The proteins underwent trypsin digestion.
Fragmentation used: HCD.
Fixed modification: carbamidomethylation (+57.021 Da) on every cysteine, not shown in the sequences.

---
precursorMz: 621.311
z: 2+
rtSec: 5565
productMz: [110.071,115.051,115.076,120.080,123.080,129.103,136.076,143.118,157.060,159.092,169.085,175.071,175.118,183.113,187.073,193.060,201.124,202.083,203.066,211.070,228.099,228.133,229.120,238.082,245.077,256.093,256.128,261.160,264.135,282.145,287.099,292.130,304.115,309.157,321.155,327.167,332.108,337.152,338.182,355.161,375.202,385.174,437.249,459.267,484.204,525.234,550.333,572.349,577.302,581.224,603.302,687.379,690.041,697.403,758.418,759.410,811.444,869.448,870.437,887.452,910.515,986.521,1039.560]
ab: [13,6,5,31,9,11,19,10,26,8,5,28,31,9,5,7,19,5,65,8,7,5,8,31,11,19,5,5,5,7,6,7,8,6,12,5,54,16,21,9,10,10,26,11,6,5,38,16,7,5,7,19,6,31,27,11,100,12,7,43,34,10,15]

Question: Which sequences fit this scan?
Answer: SDEVNFLVYR (high)

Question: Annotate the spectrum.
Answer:
* 811.444 = y(6)
* 203.066 = b(2)
* 332.108 = b(3)
* 550.333 = y(4)
* 910.515 = y(7)
* 175.118 = y(1)
* 697.403 = y(5)
* 120.080 = imm F
* 175.071 = a(2)
* 437.249 = y(3)
* 338.182 = y(2)
* 201.124 = internal-EV-CO
* 136.076 = imm Y
* 1039.560 = y(8)
* 321.155 = y(2)-NH3
* 245.077 = internal-DE
* 375.202 = internal-NFL
* 229.120 = internal-EV
* 304.115 = a(3)
* 261.160 = internal-FL

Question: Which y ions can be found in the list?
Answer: y1, y2, y3, y4, y5, y6, y7 and y8.